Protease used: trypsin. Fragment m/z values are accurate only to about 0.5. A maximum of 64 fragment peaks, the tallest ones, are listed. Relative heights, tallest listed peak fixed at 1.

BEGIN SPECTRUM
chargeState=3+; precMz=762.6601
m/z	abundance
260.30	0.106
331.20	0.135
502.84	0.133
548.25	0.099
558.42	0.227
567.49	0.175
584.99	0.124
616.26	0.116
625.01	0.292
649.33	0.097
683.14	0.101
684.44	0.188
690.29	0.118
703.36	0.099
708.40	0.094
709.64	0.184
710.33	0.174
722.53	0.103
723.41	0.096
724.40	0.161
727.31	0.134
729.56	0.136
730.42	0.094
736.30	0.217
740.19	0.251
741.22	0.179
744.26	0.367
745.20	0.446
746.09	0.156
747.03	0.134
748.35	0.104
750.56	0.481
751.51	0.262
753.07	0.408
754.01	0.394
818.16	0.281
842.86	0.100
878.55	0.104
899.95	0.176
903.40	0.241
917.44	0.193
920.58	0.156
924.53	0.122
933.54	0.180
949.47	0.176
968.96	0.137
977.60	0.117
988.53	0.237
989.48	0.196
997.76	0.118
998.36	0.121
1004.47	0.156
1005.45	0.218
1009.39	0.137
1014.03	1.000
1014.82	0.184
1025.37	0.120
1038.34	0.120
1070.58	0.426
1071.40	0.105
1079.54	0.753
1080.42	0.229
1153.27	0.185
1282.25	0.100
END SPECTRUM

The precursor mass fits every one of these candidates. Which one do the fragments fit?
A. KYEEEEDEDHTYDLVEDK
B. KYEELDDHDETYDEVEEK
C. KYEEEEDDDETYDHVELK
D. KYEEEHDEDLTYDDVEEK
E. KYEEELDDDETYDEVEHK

The answer is C.

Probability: 0.99
Marked peaks: 740.19 is y6, 903.40 is y7, 1004.47 is y8, 502.84 is y8^2, 567.49 is y9^2, 933.54 is y15^2, 997.76 is y16^2, 1079.54 is y17^2, 1038.34 is b8, 1153.27 is b9, 1282.25 is b10, 899.95 is b14^2, 949.47 is b15^2, 1014.03 is b16^2, 1070.58 is b17^2, 683.14 is b11-18^2, 625.01 is y10^2 or y5